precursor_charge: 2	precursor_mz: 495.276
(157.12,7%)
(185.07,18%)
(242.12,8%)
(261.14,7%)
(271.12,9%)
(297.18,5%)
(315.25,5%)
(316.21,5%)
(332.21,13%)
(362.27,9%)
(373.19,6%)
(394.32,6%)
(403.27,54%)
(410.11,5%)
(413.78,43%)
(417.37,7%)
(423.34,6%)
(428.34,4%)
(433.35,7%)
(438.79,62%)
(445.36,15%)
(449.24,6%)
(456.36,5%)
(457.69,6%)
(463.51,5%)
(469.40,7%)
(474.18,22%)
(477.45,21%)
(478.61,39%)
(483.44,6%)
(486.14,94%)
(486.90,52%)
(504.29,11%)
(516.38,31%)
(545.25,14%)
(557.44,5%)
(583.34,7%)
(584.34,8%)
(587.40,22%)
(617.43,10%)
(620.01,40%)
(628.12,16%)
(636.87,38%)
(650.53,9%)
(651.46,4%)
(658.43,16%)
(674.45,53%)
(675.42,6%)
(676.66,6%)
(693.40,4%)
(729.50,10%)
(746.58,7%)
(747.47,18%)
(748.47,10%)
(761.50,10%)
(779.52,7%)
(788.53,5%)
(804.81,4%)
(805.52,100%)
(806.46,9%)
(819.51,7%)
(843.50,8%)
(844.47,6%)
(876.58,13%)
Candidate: LAMSAALANK
Confidence: 0.99
Next best: none close
Molecular formula: C42H76N12O13S | Calculated monoisotopic mass: 988.5376 Da | Matched intensity: 55% | Bonds covered: 9 of 9 | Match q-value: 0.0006 | Neutral mass: 988.537 Da | Residues the ladder does not order: none
Marked peaks:
261.14  y2
332.21  y3
445.36  y4
516.38  y5
587.40  y6
674.45  y7
805.52  y8
876.58  y9
438.79  y9^2+
185.07  b2
316.21  b3
403.27  b4
474.18  b5
545.25  b6
658.43  b7
729.50  b8
843.50  b9
315.25  y3-NH3
428.34  y4-NH3
788.53  y8-NH3
456.36  b5-H2O
157.12  a2
486.14  parent-H2O^2+
675.42  y7 isotope
806.46  y8 isotope

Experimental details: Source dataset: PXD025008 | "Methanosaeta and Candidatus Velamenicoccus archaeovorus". The sample: run type: fraction series; organism: Methanosaeta and Candidatus Velamenicoccus archaeovorus (enrichment culture); material: cells; medium: methanogenic medium with limonene as carbon source; fraction: gel slice 10. Enzyme: trypsin. The peptide ions were fragmented by CID; the mass spectrometer was LTQ Orbitrap Velos. Fragment masses are of low resolution, good to about 0.5 m/z.